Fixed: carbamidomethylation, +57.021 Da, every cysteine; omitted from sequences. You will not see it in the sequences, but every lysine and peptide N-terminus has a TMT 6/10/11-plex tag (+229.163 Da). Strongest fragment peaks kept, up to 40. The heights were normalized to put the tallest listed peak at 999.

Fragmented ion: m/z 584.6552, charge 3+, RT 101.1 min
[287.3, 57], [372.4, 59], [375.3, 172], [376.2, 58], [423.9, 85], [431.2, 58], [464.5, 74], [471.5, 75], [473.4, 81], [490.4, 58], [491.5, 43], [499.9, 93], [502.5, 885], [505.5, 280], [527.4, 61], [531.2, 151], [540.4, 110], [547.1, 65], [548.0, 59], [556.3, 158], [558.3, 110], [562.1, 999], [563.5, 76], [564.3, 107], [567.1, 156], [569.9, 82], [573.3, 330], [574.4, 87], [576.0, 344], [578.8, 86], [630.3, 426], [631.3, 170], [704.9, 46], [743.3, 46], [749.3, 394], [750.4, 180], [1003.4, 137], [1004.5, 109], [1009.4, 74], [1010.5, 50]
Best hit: ENLYPYLGPSTLR
Confidence in the match: strong, 90%
PTMs: only the fixed ones
Elemental formula: C78[13C]4H127N18[15N]O23
Theoretical neutral mass: 1750.9457 Da
Error: -1.1 ppm
Matched intensity: 74%
Cleavages seen: 6 of 12
Measured neutral mass: 1750.944 Da
Identified fragments:
[287.3, 57] <y5²⁺>, [372.4, 59] <y7²⁺>, [375.3, 172] <b4²⁺>, [376.2, 58] <?>, [423.9, 85] <b5²⁺>, [431.2, 58] <?>, [464.5, 74] <?>, [471.5, 75] <?>, [473.4, 81] <b2>, [490.4, 58] <?>, [491.5, 43] <?>, [499.9, 93] <?>, [502.5, 885] <y9²⁺>, [505.5, 280] <b6²⁺>, [527.4, 61] <?>, [531.2, 151] <?>, [540.4, 110] <?>, [547.1, 65] <?>, [548.0, 59] <?>, [556.3, 158] <y5-NH3>, [558.3, 110] <a3>, [562.1, 999] <b7²⁺>, [563.5, 76] <?>, [564.3, 107] <?>, [567.1, 156] <?>, [569.9, 82] <?>, [573.3, 330] <y5>, [574.4, 87] <y5 isotope>, [576.0, 344] <?>, [578.8, 86] <prec-H2O³⁺>, [630.3, 426] <y6>, [631.3, 170] <y6 isotope>, [704.9, 46] <?>, [743.3, 46] <y7>, [749.3, 394] <b4>, [750.4, 180] <b4 isotope>, [1003.4, 137] <y9>, [1004.5, 109] <y9 isotope>, [1009.4, 74] <b6>, [1010.5, 50] <b6 isotope>

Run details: Sample source (organism): Mus musculus. The peptides come from proteins digested with trypsin. The spectra were recorded with CID fragmentation. Fragment tolerance: 0.5 m/z.